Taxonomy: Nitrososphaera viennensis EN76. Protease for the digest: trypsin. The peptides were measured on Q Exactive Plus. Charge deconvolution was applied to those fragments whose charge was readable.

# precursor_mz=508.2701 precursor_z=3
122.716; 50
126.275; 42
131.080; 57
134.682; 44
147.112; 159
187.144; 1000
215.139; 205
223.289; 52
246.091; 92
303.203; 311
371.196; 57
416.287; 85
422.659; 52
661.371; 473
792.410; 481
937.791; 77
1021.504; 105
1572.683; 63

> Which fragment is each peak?
147.112	y1 +K
303.203	y3 +GV
416.287	y4 +I
661.371	y6 +NM
792.410	y7 +M
215.139	b2 +TL
371.196	b4-H2O
187.144	a2
246.091	int(MN)

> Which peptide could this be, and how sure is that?
TLSSIASAMNMIGVK (0.99)

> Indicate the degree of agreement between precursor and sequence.
We calculate m/z 508.2704, so the error is -0.7 ppm.

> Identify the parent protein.
Uncharacterized aminotransferase OR putativesoluble hydrogenase, small subunit (NVIE_011960, A0A060HFQ8), residues 350 to 364.

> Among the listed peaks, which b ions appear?
b2.